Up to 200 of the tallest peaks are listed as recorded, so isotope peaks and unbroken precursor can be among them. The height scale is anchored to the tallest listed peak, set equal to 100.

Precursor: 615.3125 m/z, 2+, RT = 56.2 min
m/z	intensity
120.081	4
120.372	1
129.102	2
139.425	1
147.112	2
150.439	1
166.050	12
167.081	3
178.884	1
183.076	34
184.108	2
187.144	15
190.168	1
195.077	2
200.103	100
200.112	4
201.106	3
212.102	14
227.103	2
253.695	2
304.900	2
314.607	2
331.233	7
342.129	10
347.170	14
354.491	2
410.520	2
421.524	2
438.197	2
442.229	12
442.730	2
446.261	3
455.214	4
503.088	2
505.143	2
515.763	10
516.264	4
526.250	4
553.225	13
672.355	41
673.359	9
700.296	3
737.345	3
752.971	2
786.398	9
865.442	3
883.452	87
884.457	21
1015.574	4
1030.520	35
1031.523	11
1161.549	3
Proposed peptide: AQFPNPEDLAK
Match confidence: 0.99
Competing matches: none in contention
Modified residues: none
Formula: C55H84N14O18
Theoretical neutral mass: 1228.6088 Da
Precursor mass error: +1.3 ppm
Share of listed intensity explained: 86%
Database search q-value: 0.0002
Protein: peptidylprolyl isomerase (THSYN_23070, A0A2K8UH35)
Peak assignments:
200.10: b2
883.45: y8
672.36: y6
1030.52: y9
183.08: b2-NH3
884.46: y8 isotope
212.10: int(PN)
347.17: b3
553.23: int(PNPED)
442.23: y8++
1031.52: y9 isotope
515.76: y9++
342.13: int(PED)
786.40: y7
673.36: y6 isotope
331.23: y3
526.25: int(PEDLA)
120.08: immonium F
516.26: y9++ isotope
455.21: int(PEDL)
446.26: y4
865.44: y8-H2O
201.11: b2 isotope
442.73: y8++ isotope
438.20: int(PNPE)
184.11: int(PN-CO)
227.10: int(PE)
129.10: y1-H2O
147.11: y1

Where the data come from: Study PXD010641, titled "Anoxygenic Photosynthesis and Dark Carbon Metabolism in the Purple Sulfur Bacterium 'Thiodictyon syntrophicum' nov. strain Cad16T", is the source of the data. Sample: Candidatus Thiodictyon syntrophicum str. Cad16. Cell pellets lysed in sodium deoxycholate, sonicated, digested with iST kit; nanoLC C18 column, Q Exactive DDA, label-free quantification with MaxQuant. Experimental condition: strain: Cad16T; genome: GCA_002813775.1; material: cells from in situ dialysis bag culture; medium: autotrophic Pfennig's medium II; setting: Lake Cadagno chemocline, in situ. Protease for the digest: trypsin. Instrument: Q Exactive; fragmentation: HCD.